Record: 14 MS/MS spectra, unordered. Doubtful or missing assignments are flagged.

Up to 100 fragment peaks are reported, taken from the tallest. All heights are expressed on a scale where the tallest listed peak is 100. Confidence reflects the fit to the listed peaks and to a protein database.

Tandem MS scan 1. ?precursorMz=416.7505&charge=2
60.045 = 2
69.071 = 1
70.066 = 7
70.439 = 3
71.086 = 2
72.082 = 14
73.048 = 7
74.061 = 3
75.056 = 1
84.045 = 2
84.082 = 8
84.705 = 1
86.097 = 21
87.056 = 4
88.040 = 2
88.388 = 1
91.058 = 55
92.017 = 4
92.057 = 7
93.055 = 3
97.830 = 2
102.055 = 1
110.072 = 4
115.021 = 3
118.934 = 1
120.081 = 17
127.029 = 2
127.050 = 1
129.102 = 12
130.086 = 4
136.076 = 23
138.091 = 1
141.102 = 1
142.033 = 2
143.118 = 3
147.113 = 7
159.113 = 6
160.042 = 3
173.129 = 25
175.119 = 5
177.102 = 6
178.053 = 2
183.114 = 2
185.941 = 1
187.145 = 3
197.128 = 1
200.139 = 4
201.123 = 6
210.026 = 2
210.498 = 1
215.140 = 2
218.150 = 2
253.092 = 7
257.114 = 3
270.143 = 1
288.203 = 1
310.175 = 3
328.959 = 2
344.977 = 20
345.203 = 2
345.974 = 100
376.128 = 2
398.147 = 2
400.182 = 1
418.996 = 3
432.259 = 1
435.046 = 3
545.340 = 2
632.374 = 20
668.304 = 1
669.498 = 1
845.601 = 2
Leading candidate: no confident match

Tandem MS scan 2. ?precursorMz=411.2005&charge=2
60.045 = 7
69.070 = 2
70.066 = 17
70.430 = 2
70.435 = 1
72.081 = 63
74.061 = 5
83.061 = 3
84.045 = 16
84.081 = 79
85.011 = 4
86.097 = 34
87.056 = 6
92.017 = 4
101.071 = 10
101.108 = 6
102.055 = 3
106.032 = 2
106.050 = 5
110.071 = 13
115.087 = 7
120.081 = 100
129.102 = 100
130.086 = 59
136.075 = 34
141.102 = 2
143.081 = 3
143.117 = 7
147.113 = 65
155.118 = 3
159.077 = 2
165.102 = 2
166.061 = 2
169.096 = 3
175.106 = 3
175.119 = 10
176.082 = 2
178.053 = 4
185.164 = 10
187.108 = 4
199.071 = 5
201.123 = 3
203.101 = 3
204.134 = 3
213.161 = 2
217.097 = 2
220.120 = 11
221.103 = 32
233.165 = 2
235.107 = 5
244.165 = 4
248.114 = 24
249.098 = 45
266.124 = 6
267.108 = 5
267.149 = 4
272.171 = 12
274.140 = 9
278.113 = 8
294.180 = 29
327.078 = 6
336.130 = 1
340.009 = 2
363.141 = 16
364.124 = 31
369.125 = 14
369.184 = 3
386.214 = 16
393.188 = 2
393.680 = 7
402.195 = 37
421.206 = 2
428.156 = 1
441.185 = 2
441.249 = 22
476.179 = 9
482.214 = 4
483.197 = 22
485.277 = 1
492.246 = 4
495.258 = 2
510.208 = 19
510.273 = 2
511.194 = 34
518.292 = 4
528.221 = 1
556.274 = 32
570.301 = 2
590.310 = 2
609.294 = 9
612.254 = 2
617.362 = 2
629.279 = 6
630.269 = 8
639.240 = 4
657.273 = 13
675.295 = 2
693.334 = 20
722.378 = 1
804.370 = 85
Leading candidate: unassigned

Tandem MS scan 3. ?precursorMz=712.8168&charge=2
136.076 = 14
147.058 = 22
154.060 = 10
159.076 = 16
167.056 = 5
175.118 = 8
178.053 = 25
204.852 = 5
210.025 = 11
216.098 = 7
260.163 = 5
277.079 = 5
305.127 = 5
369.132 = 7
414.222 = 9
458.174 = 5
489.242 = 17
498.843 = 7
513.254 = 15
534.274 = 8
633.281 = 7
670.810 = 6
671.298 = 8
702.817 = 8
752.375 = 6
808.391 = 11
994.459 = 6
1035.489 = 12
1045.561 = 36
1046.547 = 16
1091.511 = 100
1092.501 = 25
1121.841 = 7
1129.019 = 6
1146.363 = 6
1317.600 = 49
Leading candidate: GFEPDQSDSLSSR - low
Marked peaks:
175.118  y1
994.459  y9
1091.511  y10

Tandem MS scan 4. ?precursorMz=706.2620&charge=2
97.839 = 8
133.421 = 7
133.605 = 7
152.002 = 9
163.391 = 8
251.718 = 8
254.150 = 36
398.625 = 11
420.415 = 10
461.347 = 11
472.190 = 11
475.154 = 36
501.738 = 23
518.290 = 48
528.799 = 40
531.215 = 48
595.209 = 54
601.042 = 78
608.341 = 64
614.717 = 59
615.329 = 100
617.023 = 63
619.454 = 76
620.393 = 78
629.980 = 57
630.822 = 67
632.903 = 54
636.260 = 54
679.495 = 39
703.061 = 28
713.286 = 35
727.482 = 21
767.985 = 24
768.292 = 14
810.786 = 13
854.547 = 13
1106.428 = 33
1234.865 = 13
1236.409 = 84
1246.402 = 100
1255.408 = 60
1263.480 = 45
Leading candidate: unassigned

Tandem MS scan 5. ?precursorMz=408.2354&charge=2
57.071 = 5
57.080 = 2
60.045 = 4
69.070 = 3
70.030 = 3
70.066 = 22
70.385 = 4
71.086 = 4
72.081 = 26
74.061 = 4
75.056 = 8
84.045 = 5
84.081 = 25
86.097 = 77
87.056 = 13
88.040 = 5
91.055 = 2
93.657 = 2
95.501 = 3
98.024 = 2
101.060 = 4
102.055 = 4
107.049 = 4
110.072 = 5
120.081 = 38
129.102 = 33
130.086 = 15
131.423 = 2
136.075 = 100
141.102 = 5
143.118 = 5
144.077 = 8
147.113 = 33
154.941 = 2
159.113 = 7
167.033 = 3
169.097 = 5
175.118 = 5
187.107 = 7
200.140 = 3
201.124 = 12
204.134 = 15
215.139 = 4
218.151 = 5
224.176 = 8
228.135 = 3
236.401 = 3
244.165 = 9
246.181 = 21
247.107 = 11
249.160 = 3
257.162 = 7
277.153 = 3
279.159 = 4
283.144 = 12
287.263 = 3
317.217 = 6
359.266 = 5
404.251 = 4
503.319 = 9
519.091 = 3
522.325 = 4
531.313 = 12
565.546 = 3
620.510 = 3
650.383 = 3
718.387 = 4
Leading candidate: unknown

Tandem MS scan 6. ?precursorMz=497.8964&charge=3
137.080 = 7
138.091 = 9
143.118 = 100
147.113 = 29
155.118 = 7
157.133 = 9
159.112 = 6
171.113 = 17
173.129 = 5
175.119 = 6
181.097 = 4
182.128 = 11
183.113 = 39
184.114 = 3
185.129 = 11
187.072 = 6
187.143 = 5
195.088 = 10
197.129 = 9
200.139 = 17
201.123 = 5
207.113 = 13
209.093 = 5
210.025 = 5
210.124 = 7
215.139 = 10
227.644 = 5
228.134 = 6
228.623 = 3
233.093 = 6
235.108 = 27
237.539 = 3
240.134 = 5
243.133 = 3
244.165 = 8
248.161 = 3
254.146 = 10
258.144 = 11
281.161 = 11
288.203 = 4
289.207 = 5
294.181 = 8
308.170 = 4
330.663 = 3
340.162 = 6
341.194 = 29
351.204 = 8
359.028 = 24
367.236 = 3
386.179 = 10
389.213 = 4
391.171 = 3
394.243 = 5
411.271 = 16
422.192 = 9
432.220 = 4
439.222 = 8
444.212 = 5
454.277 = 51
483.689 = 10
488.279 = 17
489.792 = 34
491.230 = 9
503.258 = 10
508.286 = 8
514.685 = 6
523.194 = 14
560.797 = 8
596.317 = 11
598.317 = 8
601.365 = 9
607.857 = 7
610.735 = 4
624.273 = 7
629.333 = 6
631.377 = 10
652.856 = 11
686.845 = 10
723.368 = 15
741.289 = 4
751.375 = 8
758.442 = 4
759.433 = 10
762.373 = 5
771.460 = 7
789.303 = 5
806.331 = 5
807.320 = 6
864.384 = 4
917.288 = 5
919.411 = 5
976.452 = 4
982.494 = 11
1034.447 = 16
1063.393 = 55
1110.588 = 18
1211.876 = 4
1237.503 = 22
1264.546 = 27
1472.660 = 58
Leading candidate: QNFTYNESDVFK - very low
Marked peaks:
147.113  y1
197.129  y3++
294.181  y2
491.230  b4
508.286  y4

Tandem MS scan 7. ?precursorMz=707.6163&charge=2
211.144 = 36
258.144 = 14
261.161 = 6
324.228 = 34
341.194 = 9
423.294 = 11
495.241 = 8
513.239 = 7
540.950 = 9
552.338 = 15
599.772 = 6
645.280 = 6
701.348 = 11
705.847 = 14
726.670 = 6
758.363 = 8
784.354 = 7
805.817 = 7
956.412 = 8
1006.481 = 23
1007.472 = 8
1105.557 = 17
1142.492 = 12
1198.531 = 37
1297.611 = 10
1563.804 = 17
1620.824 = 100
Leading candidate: no reliable match

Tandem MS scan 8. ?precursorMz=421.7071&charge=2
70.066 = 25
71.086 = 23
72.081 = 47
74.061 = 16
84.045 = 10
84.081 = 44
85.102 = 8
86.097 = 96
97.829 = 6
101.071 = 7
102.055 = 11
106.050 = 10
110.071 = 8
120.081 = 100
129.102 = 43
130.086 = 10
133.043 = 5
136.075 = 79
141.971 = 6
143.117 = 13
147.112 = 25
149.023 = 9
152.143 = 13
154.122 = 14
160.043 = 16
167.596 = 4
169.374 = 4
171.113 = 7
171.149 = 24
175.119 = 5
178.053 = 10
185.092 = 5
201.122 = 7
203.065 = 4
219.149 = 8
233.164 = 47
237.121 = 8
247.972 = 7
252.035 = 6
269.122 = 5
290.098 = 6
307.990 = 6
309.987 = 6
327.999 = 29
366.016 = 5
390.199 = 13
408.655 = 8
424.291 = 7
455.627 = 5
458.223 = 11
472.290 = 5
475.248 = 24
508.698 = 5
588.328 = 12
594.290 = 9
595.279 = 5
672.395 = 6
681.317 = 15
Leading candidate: unidentified

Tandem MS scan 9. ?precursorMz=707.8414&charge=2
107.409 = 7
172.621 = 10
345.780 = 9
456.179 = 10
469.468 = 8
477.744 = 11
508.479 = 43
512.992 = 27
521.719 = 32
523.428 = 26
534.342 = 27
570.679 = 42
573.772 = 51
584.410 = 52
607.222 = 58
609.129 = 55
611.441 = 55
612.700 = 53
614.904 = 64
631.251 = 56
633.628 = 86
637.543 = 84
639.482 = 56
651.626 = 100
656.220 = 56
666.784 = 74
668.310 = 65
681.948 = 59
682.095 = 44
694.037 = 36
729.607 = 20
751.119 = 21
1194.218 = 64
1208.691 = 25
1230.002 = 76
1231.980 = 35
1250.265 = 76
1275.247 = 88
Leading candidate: unknown

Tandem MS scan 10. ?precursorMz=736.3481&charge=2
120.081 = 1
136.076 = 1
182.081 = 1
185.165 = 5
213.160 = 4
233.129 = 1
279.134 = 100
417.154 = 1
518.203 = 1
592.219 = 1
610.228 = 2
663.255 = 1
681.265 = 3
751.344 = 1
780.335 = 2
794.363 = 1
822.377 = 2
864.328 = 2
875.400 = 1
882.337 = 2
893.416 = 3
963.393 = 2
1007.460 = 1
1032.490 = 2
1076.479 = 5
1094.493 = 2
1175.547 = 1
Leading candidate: SNLNLMAGTEMYK - low
Marked peaks:
136.076  immonium Y

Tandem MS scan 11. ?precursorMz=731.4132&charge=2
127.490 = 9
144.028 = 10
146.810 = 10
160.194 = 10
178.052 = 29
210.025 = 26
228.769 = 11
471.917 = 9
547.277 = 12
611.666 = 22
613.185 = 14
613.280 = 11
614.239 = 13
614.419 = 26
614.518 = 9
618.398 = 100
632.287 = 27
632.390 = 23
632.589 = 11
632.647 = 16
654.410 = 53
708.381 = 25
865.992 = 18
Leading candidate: unknown

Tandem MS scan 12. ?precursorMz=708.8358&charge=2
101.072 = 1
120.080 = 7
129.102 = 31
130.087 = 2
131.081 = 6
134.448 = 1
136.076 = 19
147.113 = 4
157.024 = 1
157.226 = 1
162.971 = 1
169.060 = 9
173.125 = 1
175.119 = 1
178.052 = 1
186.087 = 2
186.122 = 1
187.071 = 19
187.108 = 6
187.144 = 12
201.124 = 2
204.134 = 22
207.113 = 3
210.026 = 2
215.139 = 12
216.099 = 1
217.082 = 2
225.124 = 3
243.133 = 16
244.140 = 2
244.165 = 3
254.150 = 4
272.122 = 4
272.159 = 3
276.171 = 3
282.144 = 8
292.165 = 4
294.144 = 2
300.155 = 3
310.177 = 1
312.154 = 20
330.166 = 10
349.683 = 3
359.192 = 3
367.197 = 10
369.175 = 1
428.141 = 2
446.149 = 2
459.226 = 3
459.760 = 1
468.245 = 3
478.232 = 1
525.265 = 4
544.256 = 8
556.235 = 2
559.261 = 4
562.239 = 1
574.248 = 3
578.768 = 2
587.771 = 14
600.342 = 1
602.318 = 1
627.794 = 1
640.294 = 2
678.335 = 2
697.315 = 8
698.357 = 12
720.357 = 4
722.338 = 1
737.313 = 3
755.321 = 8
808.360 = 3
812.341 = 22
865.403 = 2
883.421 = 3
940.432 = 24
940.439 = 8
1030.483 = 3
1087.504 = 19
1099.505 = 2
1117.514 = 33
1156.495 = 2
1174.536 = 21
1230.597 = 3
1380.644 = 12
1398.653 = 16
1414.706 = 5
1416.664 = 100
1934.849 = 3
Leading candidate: no confident match

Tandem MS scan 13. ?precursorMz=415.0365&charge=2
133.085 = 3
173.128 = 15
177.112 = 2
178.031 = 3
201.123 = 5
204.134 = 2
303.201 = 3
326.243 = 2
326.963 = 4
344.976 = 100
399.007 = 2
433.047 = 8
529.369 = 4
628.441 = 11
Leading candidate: unidentified

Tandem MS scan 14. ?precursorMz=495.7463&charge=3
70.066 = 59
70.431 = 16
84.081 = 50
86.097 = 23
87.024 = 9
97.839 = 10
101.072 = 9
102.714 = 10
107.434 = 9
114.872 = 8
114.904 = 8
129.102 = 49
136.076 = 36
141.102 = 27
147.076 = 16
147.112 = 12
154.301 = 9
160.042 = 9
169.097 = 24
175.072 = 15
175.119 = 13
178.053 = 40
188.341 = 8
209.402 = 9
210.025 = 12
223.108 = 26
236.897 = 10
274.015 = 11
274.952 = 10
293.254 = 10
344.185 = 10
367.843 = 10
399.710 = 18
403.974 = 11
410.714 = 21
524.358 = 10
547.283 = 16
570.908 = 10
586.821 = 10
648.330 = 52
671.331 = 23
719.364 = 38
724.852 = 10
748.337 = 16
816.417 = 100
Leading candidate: unknown

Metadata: Source organism: Flavobacterium johnsoniae. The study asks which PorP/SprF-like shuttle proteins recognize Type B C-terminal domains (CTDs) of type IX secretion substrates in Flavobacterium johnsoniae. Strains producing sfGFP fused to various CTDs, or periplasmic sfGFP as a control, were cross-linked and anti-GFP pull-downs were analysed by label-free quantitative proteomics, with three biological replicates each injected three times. Protease used: trypsin. Instrument = Q Exactive Plus. These are deconvoluted peaks, so an ion of higher charge, the precursor included, can appear at its 1+ m/z.